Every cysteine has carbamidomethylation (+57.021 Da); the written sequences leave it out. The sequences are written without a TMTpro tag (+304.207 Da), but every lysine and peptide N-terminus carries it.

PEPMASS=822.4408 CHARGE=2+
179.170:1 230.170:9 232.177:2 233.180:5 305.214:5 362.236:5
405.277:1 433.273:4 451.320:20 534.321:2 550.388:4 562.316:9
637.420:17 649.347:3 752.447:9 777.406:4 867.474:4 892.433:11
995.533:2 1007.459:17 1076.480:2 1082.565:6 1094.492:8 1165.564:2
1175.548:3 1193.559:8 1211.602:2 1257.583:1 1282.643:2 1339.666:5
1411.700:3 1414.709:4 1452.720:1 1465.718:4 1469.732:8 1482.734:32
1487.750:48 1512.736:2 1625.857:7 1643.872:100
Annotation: 451.320 = y1, 550.388 = y2, 637.420 = y3, 752.447 = y4, 867.474 = y5, 995.533 = y6, 1082.565 = y7, 1211.602 = y8, 1282.643 = y9, 362.236 = b1, 433.273 = b2, 562.316 = b3, 649.347 = b4, 777.406 = b5, 892.433 = b6, 1007.459 = b7, 1094.492 = b8, 1193.559 = b9, 1076.480 = b8-H2O, 1175.548 = b9-H2O, 405.277 = a2, 534.321 = a3, 1165.564 = a9, 1643.872 = precursor, 305.214 = cleaved tag
Peptide: GAESQDDSVK
Estimated confidence: 99%
Other candidates: n/a
Chemical formula: C56[13C]14H116N14[15N]4O26; Calculated mass: 1642.8659 Da; Mass error: +0.7 ppm; Bond coverage: 9 of 9; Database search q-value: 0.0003; Protein: Reticulon (RTN4, A0A9F3VZH3); Protein positions: 755-764; Organism: Python bivittatus; Observed mass: 1642.867 Da; Stretches of unproven order: none

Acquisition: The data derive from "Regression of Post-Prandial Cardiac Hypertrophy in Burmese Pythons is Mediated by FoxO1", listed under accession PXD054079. The sample derives from Python bivittatus. The peptides come from proteins digested with trypsin. Measured on Q Exactive HF-X. Processing: isotope clusters collapsed and converted to charge 1; other peaks left as measured.